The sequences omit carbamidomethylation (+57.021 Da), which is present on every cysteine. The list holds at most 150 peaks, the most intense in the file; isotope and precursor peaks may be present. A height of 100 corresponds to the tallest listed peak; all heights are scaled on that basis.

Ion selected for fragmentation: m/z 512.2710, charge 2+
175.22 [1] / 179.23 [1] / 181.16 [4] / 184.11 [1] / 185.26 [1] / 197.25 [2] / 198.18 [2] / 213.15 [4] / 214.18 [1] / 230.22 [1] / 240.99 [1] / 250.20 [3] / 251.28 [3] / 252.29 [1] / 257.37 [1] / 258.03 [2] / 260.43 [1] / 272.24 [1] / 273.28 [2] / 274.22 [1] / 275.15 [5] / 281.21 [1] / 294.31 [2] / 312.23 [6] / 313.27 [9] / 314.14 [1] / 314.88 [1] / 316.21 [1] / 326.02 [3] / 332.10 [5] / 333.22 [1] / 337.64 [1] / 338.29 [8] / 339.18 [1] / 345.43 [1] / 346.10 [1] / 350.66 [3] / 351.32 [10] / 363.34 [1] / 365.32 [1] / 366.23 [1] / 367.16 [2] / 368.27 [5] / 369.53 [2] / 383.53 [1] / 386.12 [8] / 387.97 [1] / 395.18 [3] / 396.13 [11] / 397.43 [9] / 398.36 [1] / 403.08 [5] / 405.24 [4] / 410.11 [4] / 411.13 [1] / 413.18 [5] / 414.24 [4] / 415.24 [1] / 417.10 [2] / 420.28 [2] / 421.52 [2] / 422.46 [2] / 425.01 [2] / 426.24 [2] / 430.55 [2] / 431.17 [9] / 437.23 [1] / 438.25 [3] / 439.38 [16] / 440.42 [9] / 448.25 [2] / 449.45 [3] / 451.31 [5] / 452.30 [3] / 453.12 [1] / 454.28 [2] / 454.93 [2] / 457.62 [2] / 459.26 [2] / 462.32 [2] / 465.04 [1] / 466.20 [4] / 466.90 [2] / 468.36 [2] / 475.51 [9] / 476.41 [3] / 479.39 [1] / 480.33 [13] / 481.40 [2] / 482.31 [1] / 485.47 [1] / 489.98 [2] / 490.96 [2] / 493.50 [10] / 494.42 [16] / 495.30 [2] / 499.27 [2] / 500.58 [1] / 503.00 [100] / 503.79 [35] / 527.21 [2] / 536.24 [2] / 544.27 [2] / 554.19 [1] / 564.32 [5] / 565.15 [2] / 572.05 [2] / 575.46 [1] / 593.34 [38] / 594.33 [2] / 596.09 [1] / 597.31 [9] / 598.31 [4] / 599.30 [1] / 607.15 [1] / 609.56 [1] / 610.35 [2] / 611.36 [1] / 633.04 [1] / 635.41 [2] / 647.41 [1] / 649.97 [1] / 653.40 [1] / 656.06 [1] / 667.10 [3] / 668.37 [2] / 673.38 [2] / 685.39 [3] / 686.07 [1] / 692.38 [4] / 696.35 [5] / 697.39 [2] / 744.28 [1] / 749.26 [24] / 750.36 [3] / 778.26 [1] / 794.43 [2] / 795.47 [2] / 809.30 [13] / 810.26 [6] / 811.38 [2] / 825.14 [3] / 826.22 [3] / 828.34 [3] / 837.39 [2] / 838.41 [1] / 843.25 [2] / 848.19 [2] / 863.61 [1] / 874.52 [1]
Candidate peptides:
1. CNGVLEGIR(+6) [0.99]
Modified residues: a heavy SILAC label on R9 | Formula: C35[13C]6H72N14O14S | Bonds covered: 7 of 8 | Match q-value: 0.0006 | Precursor neutral mass: 1022.527 Da | Residues the ladder does not order: C1-N2
Fragment assignments: 181.16 y1; 275.15 b2; 294.31 y2; 332.10 b3; 351.32 y3; 413.18 b4-18; 431.17 b4; 462.32 y4-18; 480.33 y4; 481.40 y4+i; 503.00 p-18^2; 527.21 b5-17; 544.27 b5; 593.34 y5; 594.33 y5+i; 692.38 y6; 749.26 y7; 750.36 y7+i

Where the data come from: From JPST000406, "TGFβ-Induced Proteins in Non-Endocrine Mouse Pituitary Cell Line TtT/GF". The sample originates from Mus musculus. Recorded for this sample: strain: TtT/GF; material: cultured cells; silac mix: vehicle (light) and SB431542 TGFβ receptor I inhibitor (heavy); fraction: fraction 7. Protease: trypsin. Source instrument: LTQ Orbitrap. MS2 resolution: low (0.5 m/z tolerance).